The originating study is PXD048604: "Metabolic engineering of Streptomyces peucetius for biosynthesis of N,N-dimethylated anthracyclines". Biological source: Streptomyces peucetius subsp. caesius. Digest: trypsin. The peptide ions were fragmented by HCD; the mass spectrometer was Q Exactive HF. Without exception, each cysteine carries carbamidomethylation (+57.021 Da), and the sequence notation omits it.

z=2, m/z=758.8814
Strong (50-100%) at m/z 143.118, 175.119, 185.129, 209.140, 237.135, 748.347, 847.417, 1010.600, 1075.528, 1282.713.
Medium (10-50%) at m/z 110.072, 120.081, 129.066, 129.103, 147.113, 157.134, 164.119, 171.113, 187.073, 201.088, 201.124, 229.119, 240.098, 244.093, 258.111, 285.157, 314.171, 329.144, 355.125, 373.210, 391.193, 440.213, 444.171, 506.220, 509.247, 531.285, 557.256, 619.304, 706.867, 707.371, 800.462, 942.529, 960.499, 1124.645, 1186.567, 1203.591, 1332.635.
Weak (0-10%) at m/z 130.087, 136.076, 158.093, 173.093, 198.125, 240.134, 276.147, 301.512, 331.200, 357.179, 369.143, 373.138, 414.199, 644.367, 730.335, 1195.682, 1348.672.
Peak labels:
y1 +R 175.119
y3 +SE 391.193
y4 +D 506.220
y5 +L 619.304
y6 +E 748.347
y7 +V 847.417
y8 +I 960.499
y9 +D 1075.528
y10 +Q 1203.591
y11 +E 1332.635
b2 +IA 185.129
b3 +E 314.171
b5 +QD 557.256
y1-NH3 158.093
y6-H2O 730.335
y10-NH3 1186.567
a2 157.134
internal-AE-CO 173.093
internal-AE 201.088
internal-DI-CO 201.124
internal-DI 229.119
internal-EQ-H2O 240.098
internal-QD 244.093
internal-EQ 258.111
internal-AEQ 329.144
internal-EQD-H2O 355.125
internal-QDI 357.179
internal-EQD 373.138
internal-AEQD 444.171
Top hit: IAEQDIVELDSER
Estimated confidence: 99%
Mods: none | Formula: C63H105N17O26 | Monoisotopic mass: 1515.7417 Da | Explained intensity: 52% | Cleavages seen: 10 of 12 | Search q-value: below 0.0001 | Order not fixed by the main ion series: I1-A2, S11-E12